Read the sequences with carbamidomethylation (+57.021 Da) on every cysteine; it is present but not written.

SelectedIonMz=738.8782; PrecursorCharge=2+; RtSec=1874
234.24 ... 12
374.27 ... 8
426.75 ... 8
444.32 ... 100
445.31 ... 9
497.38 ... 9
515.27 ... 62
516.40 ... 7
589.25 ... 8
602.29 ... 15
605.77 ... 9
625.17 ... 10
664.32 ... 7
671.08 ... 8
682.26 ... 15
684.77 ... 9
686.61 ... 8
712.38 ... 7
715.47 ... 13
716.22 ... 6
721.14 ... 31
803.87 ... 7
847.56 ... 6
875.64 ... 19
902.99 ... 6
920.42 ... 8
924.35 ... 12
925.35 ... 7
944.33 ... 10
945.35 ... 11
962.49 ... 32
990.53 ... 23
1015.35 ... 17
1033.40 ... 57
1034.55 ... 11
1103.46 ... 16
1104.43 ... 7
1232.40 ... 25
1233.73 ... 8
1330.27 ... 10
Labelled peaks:
* 234.24 = y(2)
* 374.27 = b(3)
* 444.32 = y(4)
* 445.31 = y(4) isotope
* 497.38 = y(5)-18
* 515.27 = y(5)
* 516.40 = y(5) isotope
* 602.29 = b(5)
* 682.26 = y(12)(2+)
* 715.47 = y(7)
* 875.64 = y(8)
* 944.33 = b(8)-18
* 962.49 = b(8)
* 990.53 = y(9)
* 1015.35 = b(9)-18
* 1033.40 = b(9)
* 1034.55 = b(9) isotope
* 1103.46 = y(10)
* 1104.43 = y(10) isotope
* 1232.40 = y(11)
Best candidate: IMELDCTVAPLSK (prob. 0.99)
Chemical formula: C63H109N15O21S2 | Calculated mass: 1475.7364 Da | Precursor error: +3.7 ppm | Intensity explained: 71% | Cleavages seen: 9 of 12 | Measured neutral mass: 1475.742 Da

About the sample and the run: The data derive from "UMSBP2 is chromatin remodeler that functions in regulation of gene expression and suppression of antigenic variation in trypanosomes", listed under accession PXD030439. The analysed material came from Trypanosoma brucei. The sample: material: cell lysate; treatment: affinity pull-down with TbUMSBP2 bait; extract: high-salt eluate, SDS-PAGE gel band, tryptic digest. The protein sample was treated with trypsin for digestion. The mass spectrometer used was LTQ Orbitrap, with CID as the fragmentation method. The fragment scans are low resolution (about ±0.5 m/z).